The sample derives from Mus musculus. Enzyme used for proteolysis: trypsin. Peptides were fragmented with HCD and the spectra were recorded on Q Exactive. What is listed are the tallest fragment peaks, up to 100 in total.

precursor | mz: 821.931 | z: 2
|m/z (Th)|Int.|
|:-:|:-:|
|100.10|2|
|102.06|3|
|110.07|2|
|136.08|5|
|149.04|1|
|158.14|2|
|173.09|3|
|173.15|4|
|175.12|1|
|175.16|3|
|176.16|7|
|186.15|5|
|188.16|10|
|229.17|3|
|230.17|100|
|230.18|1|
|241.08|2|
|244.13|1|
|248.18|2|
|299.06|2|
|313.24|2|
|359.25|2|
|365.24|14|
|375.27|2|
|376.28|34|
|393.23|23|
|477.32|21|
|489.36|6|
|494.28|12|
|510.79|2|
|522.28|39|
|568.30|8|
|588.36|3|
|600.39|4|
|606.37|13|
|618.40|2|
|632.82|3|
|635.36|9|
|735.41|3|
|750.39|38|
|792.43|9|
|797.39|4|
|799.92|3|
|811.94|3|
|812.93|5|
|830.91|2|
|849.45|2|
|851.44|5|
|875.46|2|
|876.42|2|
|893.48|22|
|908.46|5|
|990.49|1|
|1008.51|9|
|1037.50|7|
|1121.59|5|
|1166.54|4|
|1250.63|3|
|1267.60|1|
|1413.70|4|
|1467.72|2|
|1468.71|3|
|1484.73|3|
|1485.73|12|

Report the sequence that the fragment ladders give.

Taking the precursor at m/z 821.931 with its charge of 2+, we get a neutral mass of 1641.847 Da.

The y series is read from the C-terminus and starts from water plus a proton (19.018):
y1 376.28: +357.26 = K(+229.16)
y2 477.32: +101.04 = T
y3 606.37: +129.05 = E
y4 735.41: +129.04 = E
y5 792.43: +57.02 = G
y6 893.48: +101.05 = T
y7 1008.51: +115.03 = D
y8 1121.59: +113.08 = L/I
y9 1250.63: +129.04 = E
Remainder from the last y ion to MH+: 392.22 = Y with the terminal +229.16

b ladder as read from the N-terminus, with a proton (1.007) as the base:
b1 393.23: +392.22 = Y with the terminal +229.16
b2 522.28: +129.05 = E
b3 635.36: +113.08 = L/I
b4 750.39: +115.03 = D
b5 851.44: +101.05 = T
b6 908.46: +57.02 = G
b7 1037.50: +129.04 = E
b8 1166.54: +129.04 = E
b9 1267.60: +101.06 = T
Gap from the last b ion to MH+ - H2O: 357.24 = K(+229.16)

The matched sequence, [TMT6plex]-YEIDTGEETK[TMT6plex], has a theoretical mass of 1641.850 Da. The masses do not tell L from I, so that choice is not read from the ladders.

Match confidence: confident, 99%
Ion assignments:
ion	m/z
imm(E)	102.06
imm(Y)	136.08
tag ion	230.17
y1-NH3	359.25
a1	365.24
y1	376.28
b1	393.23
y2	477.32
a2	494.28
b2	522.28
y3-H2O	588.36
y3	606.37
b3	635.36
y4	735.41
b4	750.39
y5	792.43
precursor-H2O 2+	812.93
b5	851.44
y6-H2O	875.46
y6	893.48
b6	908.46
y7-H2O	990.49
y7	1008.51
b7	1037.50
y8	1121.59
b8	1166.54
y9	1250.63
b9	1267.60